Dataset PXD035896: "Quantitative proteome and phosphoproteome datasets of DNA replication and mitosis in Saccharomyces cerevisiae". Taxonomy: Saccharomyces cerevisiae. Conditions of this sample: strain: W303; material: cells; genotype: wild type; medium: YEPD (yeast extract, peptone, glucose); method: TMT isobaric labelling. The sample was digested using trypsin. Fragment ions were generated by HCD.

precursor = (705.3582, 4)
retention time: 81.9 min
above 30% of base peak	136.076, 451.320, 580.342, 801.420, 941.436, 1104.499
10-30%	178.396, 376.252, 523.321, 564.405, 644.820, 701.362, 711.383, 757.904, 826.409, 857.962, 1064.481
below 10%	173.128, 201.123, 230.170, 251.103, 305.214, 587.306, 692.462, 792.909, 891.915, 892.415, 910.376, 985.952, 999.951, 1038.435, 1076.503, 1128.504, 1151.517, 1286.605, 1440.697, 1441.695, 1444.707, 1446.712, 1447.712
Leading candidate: (tmtpro)-AFGMDDYLSLLDDSEQQIK(tmtpro) with a sodium ion in place of a proton (+21.982 Da); the site is not settled
Match confidence: high
Protein match: Large ribosomal subunit protein bL31m (MRPL36, P36531)
Annotated peaks: 451.320: y1; 564.405: y2; 692.462: y3; 587.306: y7++; 644.820: y8++; 701.362: y9++; 757.904: y10++; 801.420: y11++; 857.962: y12++; 376.252: b1; 523.321: b2; 580.342: b3; 711.383: b4; 826.409: b5; 941.436: b6; 1104.499: b7; 792.909: y11-NH3++; 1286.605: b9-H2O; 1076.503: a7; 173.128: internal LS-CO; 201.123: internal LS; 136.076: immonium Y; 305.214: tag ion